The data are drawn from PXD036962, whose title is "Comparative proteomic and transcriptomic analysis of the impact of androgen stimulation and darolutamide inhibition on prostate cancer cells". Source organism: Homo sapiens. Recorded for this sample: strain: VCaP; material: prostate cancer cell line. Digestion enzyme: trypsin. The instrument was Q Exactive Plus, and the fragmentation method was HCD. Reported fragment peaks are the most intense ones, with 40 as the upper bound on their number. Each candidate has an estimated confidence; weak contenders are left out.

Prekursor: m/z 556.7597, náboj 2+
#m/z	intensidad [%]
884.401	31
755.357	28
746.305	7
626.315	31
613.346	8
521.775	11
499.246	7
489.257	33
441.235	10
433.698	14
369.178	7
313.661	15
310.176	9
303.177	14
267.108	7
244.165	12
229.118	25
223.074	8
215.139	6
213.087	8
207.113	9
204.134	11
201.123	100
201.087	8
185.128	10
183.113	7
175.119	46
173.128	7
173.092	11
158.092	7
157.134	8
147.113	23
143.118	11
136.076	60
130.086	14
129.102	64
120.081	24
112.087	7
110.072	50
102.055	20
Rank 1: DLEEHWQR (confidence 0.99)
Modifications: none
Calculated mass: 1111.5047 Da
Explained intensity: 56%
Backbone bonds with an ion: 7 of 7
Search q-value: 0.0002
Protein: Ecotropic viral integration site 5 protein homolog (EVI5, O60447)
Position in protein: 534-541
Taxon: Homo sapiens
Neutral mass: 1111.505 Da
Assigned peaks: 102.055 [imm(E)] | 110.072 [imm(H)] | 112.087 [imm(R-NH3)] | 158.092 [y1-NH3+] | 175.119 [y1+] | 201.123 [a2+] | 229.118 [b2+] | 267.108 [EH internal] | 303.177 [y2+] | 313.661 [y4++] | 369.178 [y5-H2O++] | 433.698 [y6-H2O++] | 489.257 [y3+] | 499.246 [y7++] | 626.315 [y4+] | 755.357 [y5+] | 884.401 [y6+]